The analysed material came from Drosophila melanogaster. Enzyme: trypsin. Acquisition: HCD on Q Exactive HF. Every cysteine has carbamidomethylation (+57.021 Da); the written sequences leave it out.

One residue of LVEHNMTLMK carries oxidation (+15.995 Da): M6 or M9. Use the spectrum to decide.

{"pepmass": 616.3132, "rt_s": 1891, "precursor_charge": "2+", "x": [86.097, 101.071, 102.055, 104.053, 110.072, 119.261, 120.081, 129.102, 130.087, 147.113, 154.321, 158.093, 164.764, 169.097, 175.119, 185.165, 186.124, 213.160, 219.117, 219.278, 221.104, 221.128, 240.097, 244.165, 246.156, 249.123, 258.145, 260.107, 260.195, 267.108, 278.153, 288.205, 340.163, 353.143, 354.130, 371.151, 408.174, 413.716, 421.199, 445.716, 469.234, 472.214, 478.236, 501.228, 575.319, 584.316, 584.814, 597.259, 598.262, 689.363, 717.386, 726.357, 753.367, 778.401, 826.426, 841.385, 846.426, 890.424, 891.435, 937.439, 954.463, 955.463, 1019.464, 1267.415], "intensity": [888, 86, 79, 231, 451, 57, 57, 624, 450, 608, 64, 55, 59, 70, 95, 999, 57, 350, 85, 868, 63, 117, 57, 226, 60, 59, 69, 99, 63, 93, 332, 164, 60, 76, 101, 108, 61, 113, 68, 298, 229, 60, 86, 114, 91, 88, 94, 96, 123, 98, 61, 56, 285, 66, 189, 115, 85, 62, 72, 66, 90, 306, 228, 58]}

The answer is M6, corresponding to LVEHNM[+15.9949]TLMK. Take y(2) at 278.153, b(7) at 841.385 and b(8) at 954.463: this evidence fits M6 and not M9.

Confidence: 0.99
Explained peaks:
mz,ion
147.113,y(1)
278.153,y(2)
753.367,y(6)
890.424,y(7)
445.716,y(7)(2+)
1019.464,y(8)
213.160,b(2)
841.385,b(7)
421.199,b(7)(2+)
954.463,b(8)
129.102,y(1)-H2O
130.087,y(1)-NH3
575.319,y(5)-CH4SO
689.363,y(6)-CH4SO
826.426,y(7)-CH4SO
413.716,y(7)-CH4SO(2+)
955.463,y(8)-CH4SO
501.228,y(8)-H2O(2+)
937.439,b(8)-NH3
469.234,b(8)-NH3(2+)
185.165,a(2)
584.316,prec-CH4SO(2+)
267.108,EH internal
86.097,L/I immonium
102.055,E immonium
104.053,M immonium
110.072,H immonium
584.814,prec-CH4SO(2+) 13C